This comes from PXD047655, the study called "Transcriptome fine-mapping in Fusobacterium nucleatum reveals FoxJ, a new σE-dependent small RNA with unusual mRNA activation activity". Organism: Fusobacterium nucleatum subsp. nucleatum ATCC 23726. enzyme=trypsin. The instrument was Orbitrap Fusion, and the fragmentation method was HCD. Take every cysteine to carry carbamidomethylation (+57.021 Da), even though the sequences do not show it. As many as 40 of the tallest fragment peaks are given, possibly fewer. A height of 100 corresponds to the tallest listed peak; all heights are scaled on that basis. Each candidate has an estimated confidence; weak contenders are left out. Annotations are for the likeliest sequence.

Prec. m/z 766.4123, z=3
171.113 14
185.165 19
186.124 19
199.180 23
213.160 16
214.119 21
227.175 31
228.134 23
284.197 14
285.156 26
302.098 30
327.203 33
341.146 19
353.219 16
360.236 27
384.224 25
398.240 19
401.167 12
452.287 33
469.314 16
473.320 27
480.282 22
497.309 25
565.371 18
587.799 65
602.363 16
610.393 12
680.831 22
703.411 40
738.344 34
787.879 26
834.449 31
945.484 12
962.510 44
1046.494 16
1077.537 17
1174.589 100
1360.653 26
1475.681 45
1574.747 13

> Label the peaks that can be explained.
171.113 [b2], 185.165 [int VL-CO], 186.124 [int NV-CO], 199.180 [int LL-CO], 213.160 [int VL], 214.119 [int NV], 227.175 [int LL], 228.134 [int LN], 284.197 [b3], 285.156 [int GLN], 302.098 [int N[Deamidated]GE], 327.203 [int LNV], 341.146 [int PDQ], 360.236 [y3], 384.224 [int GLNV], 398.240 [b4], 401.167 [int VN[Deamidated]GE], 469.314 [a5], 473.320 [y4], 480.282 [b5-NH3], 497.309 [b5], 587.799 [y10^2+], 602.363 [y5], 610.393 [b6], 680.831 [y12^2+], 703.411 [y6], 738.344 [y13^2+], 787.879 [y14^2+], 834.449 [y7], 945.484 [y8-NH3], 962.510 [y8], 1077.537 [y9], 1174.589 [y10], 1360.653 [y12], 1475.681 [y13], 1574.747 [y14]

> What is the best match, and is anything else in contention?
LGLNVLLVN[Deamidated]GEPDQMTEIGRK, 99%